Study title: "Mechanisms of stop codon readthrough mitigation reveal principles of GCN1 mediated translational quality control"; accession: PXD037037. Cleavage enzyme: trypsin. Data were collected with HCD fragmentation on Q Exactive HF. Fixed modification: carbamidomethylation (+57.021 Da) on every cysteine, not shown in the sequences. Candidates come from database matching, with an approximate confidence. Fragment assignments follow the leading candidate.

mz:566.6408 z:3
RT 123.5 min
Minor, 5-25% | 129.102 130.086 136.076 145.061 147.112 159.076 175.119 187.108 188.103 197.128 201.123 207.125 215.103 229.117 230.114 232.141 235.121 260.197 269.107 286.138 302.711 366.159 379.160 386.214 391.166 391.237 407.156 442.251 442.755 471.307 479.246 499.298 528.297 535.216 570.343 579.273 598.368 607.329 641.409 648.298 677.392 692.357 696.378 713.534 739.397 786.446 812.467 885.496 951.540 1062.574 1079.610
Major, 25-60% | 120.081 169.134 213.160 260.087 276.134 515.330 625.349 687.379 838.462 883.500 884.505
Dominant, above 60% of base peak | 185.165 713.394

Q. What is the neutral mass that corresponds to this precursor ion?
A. Result 1696.901 Da; calc: (m/z − 1.00728) × 3.

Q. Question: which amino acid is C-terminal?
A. Lysine, written K.

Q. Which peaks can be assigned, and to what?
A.
- y1 +K, 147.112
- y2 +L, 260.197
- y3 +M, 391.237
- y4 +H, 528.297
- y5 +P, 625.349
- y6 +N, 739.397
- y7 +V, 838.462
- y8 +I, 951.540
- y9 +Q, 1079.610
- b2 +VL, 213.160
- y1-H2O, 129.102
- y1-NH3, 130.086
- y9-NH3, 1062.574
- a2, 185.165
- internal-SGD, 260.087
- internal-PHM, 366.159
- internal-SGDF, 407.156
- internal-PHML, 479.246
- immonium F, 120.081

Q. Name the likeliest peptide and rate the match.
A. VLSGDFQIVNPHMLK (almost certain, 99%)
Likely co-fragmented peptide: RTGAIVDVPVGDGLLGR [z=3] - y1 175.119, y2 232.141, b4 386.214, b5 499.298, y5 515.330, b6 598.368, y7 687.379, b7 713.394, y8 786.446, b8 812.467, y9 883.500